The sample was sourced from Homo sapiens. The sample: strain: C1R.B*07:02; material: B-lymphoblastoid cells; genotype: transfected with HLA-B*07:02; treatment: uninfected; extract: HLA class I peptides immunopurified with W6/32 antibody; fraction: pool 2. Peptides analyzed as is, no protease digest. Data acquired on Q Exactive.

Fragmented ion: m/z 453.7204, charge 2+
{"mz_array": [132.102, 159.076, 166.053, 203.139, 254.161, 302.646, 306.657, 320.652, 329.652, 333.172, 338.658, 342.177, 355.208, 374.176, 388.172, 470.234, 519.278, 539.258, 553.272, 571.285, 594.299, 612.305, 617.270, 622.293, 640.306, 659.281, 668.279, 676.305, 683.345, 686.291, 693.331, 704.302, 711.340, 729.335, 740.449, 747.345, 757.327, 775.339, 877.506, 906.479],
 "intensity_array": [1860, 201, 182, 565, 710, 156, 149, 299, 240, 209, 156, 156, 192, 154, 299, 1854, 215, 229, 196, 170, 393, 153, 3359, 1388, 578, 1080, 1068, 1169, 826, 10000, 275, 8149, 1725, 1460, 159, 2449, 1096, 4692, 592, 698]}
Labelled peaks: 132.10 y1, 203.14 y2, 254.16 b2, 355.21 b3, 470.23 b4, 617.27 b5, 704.30 b6, 775.34 b7, 388.17 b7++, 553.27 b5-CH4SO, 640.31 b6-CH4SO, 686.29 b6-H2O, 711.34 b7-CH4SO, 757.33 b7-H2O, 676.31 a6, 747.35 a7, 159.08 internal-SA
Putative peptide: RPTDM(ox)SAL (high)
Mods: oxidation on M5
Theoretical neutral mass: 905.4277 Da
Intensity explained: 79%
Bond coverage: 6 of 7
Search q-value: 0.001
Precursor neutral mass: 905.426 Da